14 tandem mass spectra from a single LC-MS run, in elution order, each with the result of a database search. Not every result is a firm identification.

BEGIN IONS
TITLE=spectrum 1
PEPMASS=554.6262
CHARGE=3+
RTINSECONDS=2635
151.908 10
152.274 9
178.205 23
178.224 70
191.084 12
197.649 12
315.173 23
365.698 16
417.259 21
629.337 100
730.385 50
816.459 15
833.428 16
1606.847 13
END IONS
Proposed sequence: MSLK[+114.0429]GTTVTPDK[+114.0429]R 0.30
Identified fragments: 417.259 is y2 | 629.337 is y4 | 315.173 is y4 2+ | 730.385 is y5 | 365.698 is y5 2+ | 833.428 is b7 | 191.084 is a2

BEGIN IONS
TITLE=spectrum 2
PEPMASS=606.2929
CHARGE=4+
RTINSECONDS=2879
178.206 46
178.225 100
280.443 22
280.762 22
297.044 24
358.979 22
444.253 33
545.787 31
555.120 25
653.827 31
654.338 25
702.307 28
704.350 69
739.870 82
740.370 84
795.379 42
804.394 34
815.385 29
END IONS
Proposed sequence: NK[+114.0429]TEDLEATSEHFK[+114.0429]TTSQK 0.30
Identified fragments: 545.787 is y8 2+ | 653.827 is y10 2+ | 704.350 is y11 2+ | 739.870 is y12 2+ | 804.394 is y13 2+ | 702.307 is b5 | 815.385 is b6 | 795.379 is y13-H2O 2+ | 740.370 is y12 2+ 13C

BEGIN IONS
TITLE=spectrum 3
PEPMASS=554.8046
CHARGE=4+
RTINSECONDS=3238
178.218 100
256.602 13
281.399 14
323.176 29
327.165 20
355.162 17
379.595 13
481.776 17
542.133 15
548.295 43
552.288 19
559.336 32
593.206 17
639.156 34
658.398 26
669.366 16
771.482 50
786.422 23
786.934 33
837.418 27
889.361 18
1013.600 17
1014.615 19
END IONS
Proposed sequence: K[+114.0429]HPAPPPSNYEILVK[+114.0429]AAR 0.40
Identified fragments: 559.336 is y4 | 658.398 is y5 | 771.482 is y6 | 1013.600 is y8 | 786.422 is y13 2+ | 548.295 is b4 | 323.176 is b5 2+

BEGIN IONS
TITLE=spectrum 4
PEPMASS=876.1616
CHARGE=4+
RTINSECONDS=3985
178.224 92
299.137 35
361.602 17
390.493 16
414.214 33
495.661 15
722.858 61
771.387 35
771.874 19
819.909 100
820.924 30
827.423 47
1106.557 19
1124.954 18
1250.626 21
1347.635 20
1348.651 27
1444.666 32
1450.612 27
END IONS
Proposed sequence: YYNPGNPHNVYMPTSQPPPPPYYPPEDK[+114.0429]K 0.60; else YYNPGNPHNVYMPTSQPPPPPYYPPEDKK[+114.0429] 0.30
Identified fragments (first sequence): 827.423 is y6 | 414.214 is y6 2+ | 1250.626 is y9 | 1347.635 is y10 | 722.858 is y11 2+ | 771.387 is y12 2+ | 819.909 is y13 2+ | 1348.651 is y22 2+ | 1450.612 is b12 | 299.137 is a2

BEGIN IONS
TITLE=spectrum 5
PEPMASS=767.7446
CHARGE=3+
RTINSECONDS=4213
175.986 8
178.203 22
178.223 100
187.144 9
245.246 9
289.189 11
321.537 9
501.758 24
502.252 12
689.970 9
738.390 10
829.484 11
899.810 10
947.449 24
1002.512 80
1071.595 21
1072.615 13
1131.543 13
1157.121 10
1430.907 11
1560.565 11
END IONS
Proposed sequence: LTGK[+114.0429]TITLEVEPSDTIENVK 0.60
Identified fragments: 1002.512 is y9 | 501.758 is y9 2+ | 1131.543 is y10 | 829.484 is b7 | 1071.595 is b9 | 187.144 is a2

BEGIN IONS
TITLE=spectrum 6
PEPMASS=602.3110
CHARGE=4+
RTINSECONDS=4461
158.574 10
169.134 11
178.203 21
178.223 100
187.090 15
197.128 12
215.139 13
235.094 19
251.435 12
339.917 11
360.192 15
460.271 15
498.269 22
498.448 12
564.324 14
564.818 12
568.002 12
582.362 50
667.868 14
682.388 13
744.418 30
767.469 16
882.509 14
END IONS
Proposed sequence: MMEN[+0.9840]GIK[+114.0429]PVYVFDGKPPQLK 0.85
Share of listed intensity explained: 34% | Bonds covered: 5 of 19
Identified fragments: 582.362 is y5 | 767.469 is y7 | 882.509 is y8 | 564.818 is y10 2+ | 744.418 is y13 2+ | 235.094 is a2 | 360.192 is internal-PVY

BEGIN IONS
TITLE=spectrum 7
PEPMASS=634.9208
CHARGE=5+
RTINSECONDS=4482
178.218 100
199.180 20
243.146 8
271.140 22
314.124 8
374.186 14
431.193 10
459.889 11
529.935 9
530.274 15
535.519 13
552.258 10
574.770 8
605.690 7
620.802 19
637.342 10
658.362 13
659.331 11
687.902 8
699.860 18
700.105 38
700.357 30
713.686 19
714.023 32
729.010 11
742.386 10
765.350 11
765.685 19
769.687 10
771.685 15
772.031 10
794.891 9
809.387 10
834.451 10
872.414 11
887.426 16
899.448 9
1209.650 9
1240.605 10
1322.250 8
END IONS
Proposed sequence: MK[+114.0429]PGFEVKPPELDPLHPAANPMEHFAR via the M+1 peak 0.85
Share of listed intensity explained: 30% | Bonds covered: 8 of 26
Identified fragments: 530.274 is y4 | 659.331 is y5 | 887.426 is y7 | 1240.605 is y11 | 620.802 is y11 2+ | 459.889 is y12 3+ | 529.935 is y14 3+ | 713.686 is y19 3+ | 374.186 is b2 | 899.448 is y16-H2O 2+ | 431.193 is internal-PGFE | 658.362 is internal-PGFEVK | 714.023 is y19 3+ 13C

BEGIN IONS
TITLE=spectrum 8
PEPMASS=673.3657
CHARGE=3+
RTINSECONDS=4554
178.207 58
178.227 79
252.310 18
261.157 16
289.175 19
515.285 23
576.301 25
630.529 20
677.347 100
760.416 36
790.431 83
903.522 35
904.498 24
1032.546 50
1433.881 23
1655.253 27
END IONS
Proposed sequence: KDDALSLK[+114.0429]ELITEAQTK via the M+1 peak 0.65; else K[+114.0429]DDALSLKELITEAQTK via the M+1 peak 0.25
Identified fragments (first sequence): 576.301 is y5 | 677.347 is y6 | 790.431 is y7 | 903.522 is y8 | 1032.546 is y9

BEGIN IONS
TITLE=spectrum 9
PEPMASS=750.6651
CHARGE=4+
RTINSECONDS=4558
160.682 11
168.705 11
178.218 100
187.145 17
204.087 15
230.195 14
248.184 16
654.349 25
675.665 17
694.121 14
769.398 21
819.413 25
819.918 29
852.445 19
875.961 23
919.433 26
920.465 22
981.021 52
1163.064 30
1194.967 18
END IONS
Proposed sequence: QDLVK[+114.0429]AGVLPLLTGAITHHGHHTDVVR via the M+1 peak 0.60
Identified fragments: 920.465 is y8 | 819.413 is y15 2+ | 875.961 is y16 2+ | 981.021 is y18 2+ | 654.349 is y18 3+ | 819.918 is y15 2+ 13C

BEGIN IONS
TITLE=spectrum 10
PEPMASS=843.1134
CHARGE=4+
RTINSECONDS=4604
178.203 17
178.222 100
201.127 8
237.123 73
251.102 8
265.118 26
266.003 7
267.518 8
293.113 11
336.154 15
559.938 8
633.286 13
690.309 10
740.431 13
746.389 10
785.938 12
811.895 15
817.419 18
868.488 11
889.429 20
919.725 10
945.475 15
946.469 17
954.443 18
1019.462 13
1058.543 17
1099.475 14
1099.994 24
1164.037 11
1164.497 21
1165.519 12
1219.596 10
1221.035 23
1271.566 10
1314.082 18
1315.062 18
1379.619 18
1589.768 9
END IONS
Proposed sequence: TYADYESVNEC[+57.0215]MEGVC[+57.0215]K[+114.0429]MYEEHLK[+114.0429]R 0.35
Identified fragments: 1219.596 is y8 | 889.429 is y12 2+ | 1019.462 is y14 2+ | 1099.475 is y15 2+ | 1221.035 is y17 2+ | 1314.082 is y19 2+ | 265.118 is b2 | 336.154 is b3 | 237.123 is a2 | 633.286 is internal-VC[+57.0215]K[+114.0429]M

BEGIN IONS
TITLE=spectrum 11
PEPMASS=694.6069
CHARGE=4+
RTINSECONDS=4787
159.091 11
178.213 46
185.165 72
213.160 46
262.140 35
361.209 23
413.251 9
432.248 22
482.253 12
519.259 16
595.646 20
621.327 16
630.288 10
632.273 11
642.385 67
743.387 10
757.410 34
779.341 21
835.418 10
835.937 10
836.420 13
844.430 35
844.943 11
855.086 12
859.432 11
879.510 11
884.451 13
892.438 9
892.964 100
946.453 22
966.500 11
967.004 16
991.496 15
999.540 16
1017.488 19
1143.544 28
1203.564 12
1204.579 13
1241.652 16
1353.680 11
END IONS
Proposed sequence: VLMEK[+114.0429]EFPGFLENQK[+114.0429]DPLAVDK 0.40
Identified fragments: 262.140 is y2 | 361.209 is y3 | 432.248 is y4 | 642.385 is y6 | 757.410 is y7 | 999.540 is y8 | 1241.652 is y10 | 621.327 is y10 2+ | 892.964 is y15 2+ | 595.646 is y15 3+ | 966.500 is y16 2+ | 855.086 is y20 3+ | 213.160 is b2 | 844.430 is b6 | 991.496 is b7 | 1353.680 is y11-NH3 | 884.451 is y15-NH3 2+ | 185.165 is a2 | 519.259 is internal-K[+114.0429]EF | 632.273 is internal-MEK[+114.0429]E | 967.004 is y16 2+ 13C

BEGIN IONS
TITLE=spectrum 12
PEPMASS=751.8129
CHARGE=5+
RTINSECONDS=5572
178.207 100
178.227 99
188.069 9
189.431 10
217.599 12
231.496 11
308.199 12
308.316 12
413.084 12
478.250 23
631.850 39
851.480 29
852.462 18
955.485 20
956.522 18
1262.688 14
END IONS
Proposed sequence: K[+114.0429]PVAGALDVSFNKFIPLSEPAPVPPIPNEQQLAR via the M+1 peak 0.45; else KPVAGALDVSFNK[+114.0429]FIPLSEPAPVPPIPNEQQLAR via the M+1 peak 0.15
Identified fragments (first sequence): 955.485 is y8 | 478.250 is y8 2+ | 1262.688 is y11 | 631.850 is y11 2+ | 852.462 is y23 3+ | 851.480 is b15 2+ | 956.522 is b17 2+

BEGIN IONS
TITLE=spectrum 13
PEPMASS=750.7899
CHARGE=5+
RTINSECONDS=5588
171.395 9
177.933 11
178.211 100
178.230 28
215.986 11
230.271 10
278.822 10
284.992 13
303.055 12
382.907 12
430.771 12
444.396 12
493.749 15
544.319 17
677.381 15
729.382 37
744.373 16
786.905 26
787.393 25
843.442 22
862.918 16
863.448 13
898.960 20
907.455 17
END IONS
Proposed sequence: LTRPGSSYFNLNPFEVLQIDPEVTDEEIKK[+114.0429]R via the M+1 peak 0.30; else LTRPGSSYFNLNPFEVLQIDPEVTDEEIK[+114.0429]KR via the M+1 peak 0.25
Identified fragments (first sequence): 729.382 is y11 2+ | 786.905 is y12 2+ | 843.442 is y13 2+ | 907.455 is y14 2+ | 898.960 is y14-NH3 2+

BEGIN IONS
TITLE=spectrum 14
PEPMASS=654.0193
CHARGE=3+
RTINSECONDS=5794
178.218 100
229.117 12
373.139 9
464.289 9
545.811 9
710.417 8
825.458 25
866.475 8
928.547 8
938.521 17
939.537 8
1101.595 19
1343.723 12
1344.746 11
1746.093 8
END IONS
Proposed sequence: LN[+0.9840]SSTIK[+114.0429]YLDFVFAVK 0.90
Share of listed intensity explained: 42% | Bonds covered: 7 of 15
Identified fragments: 464.289 is y4 | 710.417 is y6 | 825.458 is y7 | 938.521 is y8 | 1101.595 is y9 | 1343.723 is y10 | 866.475 is y14 2+ | 229.117 is b2

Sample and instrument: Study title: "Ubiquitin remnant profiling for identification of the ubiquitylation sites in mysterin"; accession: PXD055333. Species: Homo sapiens. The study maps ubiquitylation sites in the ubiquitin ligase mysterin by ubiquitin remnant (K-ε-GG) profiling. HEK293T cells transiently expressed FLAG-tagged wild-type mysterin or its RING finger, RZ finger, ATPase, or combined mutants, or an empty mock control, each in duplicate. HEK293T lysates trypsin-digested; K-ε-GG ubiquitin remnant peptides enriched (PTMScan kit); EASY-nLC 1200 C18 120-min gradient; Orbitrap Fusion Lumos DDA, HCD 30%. Conditions of this sample: strain: HEK293T; material: cells; extract: K-ε-GG ubiquitin remnant peptide enrichment. The protease here was trypsin. The spectra come from Orbitrap Fusion Lumos, and fragmentation was by HCD.